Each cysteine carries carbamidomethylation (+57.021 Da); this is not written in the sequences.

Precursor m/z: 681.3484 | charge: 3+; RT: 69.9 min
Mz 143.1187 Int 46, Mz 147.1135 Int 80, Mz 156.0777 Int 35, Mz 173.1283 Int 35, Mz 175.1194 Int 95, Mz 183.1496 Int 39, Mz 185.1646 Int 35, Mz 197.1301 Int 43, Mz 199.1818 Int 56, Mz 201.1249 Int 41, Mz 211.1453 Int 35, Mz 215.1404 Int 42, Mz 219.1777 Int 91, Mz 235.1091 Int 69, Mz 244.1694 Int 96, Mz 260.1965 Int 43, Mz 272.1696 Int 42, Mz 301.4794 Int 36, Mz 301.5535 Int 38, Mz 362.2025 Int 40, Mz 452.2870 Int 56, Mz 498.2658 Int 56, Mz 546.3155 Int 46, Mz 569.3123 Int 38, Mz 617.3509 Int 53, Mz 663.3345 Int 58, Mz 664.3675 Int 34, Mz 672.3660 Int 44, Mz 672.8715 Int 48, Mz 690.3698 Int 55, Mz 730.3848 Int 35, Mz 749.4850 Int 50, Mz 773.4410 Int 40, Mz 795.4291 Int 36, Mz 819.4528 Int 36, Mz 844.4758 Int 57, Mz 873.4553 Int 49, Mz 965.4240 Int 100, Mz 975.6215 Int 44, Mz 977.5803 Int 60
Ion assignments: 147.1135: y1+, 235.1091: a2+, 362.2025: y4+, 546.3155: y6+, 617.3509: y7+, 773.4410: y8+, 844.4758: y9+
Possible sequences:
- DFTATDLSEFAAK[Formyl]AALSAGK (low, 40%)
Measured neutral mass: 2041.023 Da

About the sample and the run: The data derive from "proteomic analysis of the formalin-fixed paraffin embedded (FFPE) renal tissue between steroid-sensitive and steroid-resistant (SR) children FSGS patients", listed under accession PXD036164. The sample was prepared from Homo sapiens. The sample: material: kidney biopsy, formalin-fixed paraffin-embedded; clinical group: focal segmental glomerulosclerosis (children). enzyme=trypsin. Tandem mass spectra were obtained on Q Exactive HF by means of HCD fragmentation.